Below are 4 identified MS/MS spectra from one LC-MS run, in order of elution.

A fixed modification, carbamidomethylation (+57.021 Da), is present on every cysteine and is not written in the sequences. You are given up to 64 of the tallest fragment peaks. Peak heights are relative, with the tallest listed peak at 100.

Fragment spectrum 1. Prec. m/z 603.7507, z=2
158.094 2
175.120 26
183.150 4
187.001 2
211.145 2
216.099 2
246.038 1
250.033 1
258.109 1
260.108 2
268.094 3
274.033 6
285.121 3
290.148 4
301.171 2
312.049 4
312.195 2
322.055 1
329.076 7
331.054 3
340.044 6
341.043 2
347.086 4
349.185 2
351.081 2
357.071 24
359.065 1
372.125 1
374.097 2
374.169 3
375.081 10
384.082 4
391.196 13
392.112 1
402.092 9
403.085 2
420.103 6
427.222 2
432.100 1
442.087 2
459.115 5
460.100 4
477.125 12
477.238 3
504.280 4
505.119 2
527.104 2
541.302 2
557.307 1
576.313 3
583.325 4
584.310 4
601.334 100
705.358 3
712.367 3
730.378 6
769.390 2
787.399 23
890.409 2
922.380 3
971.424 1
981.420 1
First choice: [Carbamyl]-N[Deamidated]TCGEPITDR - 85%
Interpreted peaks: y(1) at 175.12, y(2) at 290.15, y(3) at 391.20, y(4) at 504.28, y(5) at 601.33, y(5)²⁺ at 301.17, y(6) at 730.38, y(7) at 787.40, y(1)-NH3 at 158.09, y(3)-NH3 at 374.17, y(5)-H2O at 583.33, y(5)-NH3 at 584.31, y(6)-H2O at 712.37, y(7)-H2O at 769.39, int PI-CO at 183.15, int PI at 211.15, int PIT at 312.20, int PITD at 427.22

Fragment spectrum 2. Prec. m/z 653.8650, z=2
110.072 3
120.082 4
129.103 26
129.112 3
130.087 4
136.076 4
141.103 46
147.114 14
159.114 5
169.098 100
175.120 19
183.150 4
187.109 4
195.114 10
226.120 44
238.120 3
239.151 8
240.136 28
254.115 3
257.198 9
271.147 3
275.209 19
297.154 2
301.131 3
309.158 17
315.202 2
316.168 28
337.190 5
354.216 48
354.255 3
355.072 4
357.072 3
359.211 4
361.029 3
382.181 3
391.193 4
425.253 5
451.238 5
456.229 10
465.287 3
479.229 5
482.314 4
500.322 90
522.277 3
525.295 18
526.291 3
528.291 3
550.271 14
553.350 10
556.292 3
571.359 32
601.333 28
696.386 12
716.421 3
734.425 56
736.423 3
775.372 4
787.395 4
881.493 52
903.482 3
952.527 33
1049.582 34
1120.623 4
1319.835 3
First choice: VSAPAFYAPQKK - 99%
Interpreted peaks: y(1) at 147.11, y(2) at 275.21, y(4) at 500.32, y(5) at 571.36, y(6) at 734.43, y(7) at 881.49, y(8) at 952.53, y(9) at 1049.58, y(9)²⁺ at 525.30, y(10) at 1120.62, b(2) at 187.11, y(1)-H2O at 129.10, y(1)-NH3 at 130.09, y(2)-H2O at 257.20, y(4)-H2O at 482.31, b(2)-H2O at 169.10, b(3)-H2O at 240.14, b(4)-H2O at 337.19, a(2) at 159.11, int PQ at 226.12, int PAF at 316.17, int PQK at 354.22, int AFY at 382.18, int APQK at 425.25, int PAFY at 479.23, int PAFYA at 550.27, imm F at 120.08, imm Y at 136.08

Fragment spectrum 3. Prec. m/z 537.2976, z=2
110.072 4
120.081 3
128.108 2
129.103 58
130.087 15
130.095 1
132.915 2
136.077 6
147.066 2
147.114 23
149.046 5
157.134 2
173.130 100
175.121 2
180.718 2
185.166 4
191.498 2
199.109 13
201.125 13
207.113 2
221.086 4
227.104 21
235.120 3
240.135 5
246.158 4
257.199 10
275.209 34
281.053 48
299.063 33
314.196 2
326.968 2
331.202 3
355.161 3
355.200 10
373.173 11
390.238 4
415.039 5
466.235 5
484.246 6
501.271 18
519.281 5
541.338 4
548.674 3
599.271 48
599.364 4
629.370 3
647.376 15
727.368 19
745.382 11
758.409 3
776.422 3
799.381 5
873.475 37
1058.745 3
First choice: SLPEKEDKK - 99%
Interpreted peaks: y(1) at 147.11, y(2) at 275.21, y(3) at 390.24, y(4) at 519.28, y(5) at 647.38, y(6) at 776.42, y(7) at 873.48, b(2) at 201.13, b(7) at 799.38, y(1)-H2O at 129.10, y(1)-NH3 at 130.09, y(2)-H2O at 257.20, y(4)-H2O at 501.27, y(5)-H2O at 629.37, y(6)-H2O at 758.41, a(2) at 173.13, int PE-CO at 199.11, int PE at 227.10, int KED-H2O at 355.16, int PEK at 355.20, int KED at 373.17, int PEKE at 484.25, int PEKED at 599.27, int PEKEDK at 727.37

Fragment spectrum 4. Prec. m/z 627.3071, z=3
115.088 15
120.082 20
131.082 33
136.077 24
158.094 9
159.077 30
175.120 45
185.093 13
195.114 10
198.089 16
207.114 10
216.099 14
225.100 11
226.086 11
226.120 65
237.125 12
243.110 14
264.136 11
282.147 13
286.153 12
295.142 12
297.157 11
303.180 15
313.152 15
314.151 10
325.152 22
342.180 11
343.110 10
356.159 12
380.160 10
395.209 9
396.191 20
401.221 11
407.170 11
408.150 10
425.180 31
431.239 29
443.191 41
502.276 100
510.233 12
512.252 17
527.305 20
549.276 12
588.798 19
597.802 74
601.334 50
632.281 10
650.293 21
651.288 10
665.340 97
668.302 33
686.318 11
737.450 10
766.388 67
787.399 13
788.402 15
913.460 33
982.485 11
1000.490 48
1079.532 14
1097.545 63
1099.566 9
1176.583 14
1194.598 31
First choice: SAGTGSPQPPSFTYAQQR - 99%
Interpreted peaks: y(1) at 175.12, y(2) at 303.18, y(3) at 431.24, y(4) at 502.28, y(5) at 665.34, y(6) at 766.39, y(7) at 913.46, y(8) at 1000.49, y(9) at 1097.55, y(9)²⁺ at 549.28, y(10) at 1194.60, y(10)²⁺ at 597.80, b(2) at 159.08, b(3) at 216.10, b(8) at 686.32, y(1)-NH3 at 158.09, y(2)-NH3 at 286.15, y(8)-H2O at 982.49, y(9)-H2O at 1079.53, y(10)-H2O at 1176.58, y(10)-H2O²⁺ at 588.80, b(3)-H2O at 198.09, b(5)-H2O at 356.16, b(6)-H2O at 443.19, b(8)-H2O at 668.30, a(2) at 131.08, int SP at 185.09, int PP at 195.11, int PQ at 226.12, int PPS-H2O at 264.14, int PPS at 282.15, int SPQ-H2O at 295.14, int SPQ at 313.15, imm F at 120.08, imm Y at 136.08

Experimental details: In terms of species, the sample is from Homo sapiens. These are HCD spectra.